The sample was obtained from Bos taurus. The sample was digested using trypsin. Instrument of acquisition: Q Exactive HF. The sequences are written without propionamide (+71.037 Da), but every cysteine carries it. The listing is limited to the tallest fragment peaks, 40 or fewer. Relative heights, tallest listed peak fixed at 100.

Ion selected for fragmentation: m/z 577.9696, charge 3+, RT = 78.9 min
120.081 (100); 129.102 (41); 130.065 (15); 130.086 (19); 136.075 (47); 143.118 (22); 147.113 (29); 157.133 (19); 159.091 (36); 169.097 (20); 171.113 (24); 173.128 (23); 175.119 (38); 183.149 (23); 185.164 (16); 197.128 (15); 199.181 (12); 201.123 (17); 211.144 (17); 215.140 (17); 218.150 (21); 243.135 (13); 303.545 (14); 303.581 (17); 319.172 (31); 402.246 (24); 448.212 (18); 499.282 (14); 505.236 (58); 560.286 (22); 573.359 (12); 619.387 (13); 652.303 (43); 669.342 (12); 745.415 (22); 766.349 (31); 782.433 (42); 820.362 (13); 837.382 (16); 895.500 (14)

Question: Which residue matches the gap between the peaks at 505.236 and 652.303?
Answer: The difference is 147.067, which corresponds to phenylalanine (F), residue mass 147.068.

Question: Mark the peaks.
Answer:
* 120.081 = F immonium
* 173.128 = internal-TV-CO
* 175.119 = y1
* 183.149 = a2
* 197.128 = internal-LT-H2O
* 201.123 = internal-TV
* 211.144 = b2
* 215.140 = internal-LT
* 243.135 = internal-EI
* 319.172 = y3
* 448.212 = y4
* 505.236 = y5
* 652.303 = y6
* 669.342 = internal-PLTVEE
* 766.349 = y7
* 782.433 = b7
* 820.362 = y8-NH3
* 837.382 = y8
* 895.500 = b8

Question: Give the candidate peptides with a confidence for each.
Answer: LPLTVEEIANFGEGSR
Match probability: 0.99